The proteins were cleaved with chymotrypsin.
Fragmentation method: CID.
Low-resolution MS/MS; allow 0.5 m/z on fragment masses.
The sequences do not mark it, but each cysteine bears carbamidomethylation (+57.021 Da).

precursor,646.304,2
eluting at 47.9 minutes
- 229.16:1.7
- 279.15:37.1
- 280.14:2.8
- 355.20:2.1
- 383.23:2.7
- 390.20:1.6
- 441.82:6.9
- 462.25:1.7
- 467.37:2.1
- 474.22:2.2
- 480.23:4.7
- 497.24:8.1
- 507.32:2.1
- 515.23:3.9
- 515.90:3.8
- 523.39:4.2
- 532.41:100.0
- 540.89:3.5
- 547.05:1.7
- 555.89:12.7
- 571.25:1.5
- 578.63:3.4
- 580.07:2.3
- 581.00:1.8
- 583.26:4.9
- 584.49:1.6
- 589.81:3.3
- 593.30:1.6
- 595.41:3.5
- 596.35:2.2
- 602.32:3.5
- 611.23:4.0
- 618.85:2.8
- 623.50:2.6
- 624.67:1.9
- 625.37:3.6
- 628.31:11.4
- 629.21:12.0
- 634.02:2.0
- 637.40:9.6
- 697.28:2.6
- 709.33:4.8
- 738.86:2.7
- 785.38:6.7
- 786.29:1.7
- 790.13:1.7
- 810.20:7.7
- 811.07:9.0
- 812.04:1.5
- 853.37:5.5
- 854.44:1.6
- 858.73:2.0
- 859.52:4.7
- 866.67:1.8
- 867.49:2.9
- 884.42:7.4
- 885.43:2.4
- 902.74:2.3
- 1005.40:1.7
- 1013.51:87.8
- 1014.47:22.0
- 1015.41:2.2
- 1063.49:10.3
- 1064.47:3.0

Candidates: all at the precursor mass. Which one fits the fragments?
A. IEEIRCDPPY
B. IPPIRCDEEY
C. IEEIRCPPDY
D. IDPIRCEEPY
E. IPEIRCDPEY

D, which is IDPIRCEEPY. b and y ions matched to peaks: 5 for A, 3 for B, 2 for C, 12 for D and 5 for E.

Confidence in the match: 0.99
What each peak is: b2 229.16, y2 279.15, y8(2+) 532.41, b9(2+) 555.89, y9(2+) 589.81, b5 595.41, precursor-H2O(2+) 637.40, y5 697.28, y6 853.37, y6 isotope 854.44, b7-NH3 867.49, b7 884.42, b7 isotope 885.43, b8 1013.51, b8 isotope 1014.47, y8 1063.49, y8 isotope 1064.47